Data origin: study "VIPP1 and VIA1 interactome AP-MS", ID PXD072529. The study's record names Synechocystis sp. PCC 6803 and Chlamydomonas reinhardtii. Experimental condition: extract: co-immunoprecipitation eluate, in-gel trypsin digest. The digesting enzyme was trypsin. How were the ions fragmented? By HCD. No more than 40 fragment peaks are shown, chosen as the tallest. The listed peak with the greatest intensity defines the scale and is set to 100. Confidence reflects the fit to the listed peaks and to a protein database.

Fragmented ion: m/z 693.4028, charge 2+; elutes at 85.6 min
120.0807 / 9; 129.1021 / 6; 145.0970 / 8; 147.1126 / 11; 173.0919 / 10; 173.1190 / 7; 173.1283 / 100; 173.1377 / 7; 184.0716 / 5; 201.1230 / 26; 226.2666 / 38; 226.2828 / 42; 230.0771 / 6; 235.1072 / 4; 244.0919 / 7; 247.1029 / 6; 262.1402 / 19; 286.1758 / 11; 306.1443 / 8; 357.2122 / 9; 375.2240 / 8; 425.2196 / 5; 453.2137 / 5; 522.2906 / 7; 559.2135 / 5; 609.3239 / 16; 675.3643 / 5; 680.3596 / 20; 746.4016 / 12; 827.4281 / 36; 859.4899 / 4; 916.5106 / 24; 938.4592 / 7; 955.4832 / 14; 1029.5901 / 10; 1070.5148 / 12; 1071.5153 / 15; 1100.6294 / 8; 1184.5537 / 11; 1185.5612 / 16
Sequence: TALALGIAQELGTK (prob. 0.99)
Elemental formula: C61H108N16O20 | Calculated mass: 1384.7926 Da | Matched intensity: 20% | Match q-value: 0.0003 | Neutral mass: 1384.791 Da
Fragment annotation:
129.1021 y_1-18
145.0970 a_2
147.1126 y_1
173.0919 b_2
286.1758 b_3
357.2122 b_4
675.3643 y_6
746.4016 y_7
859.4899 y_8
916.5106 y_9
1029.5901 y_10
1100.6294 y_11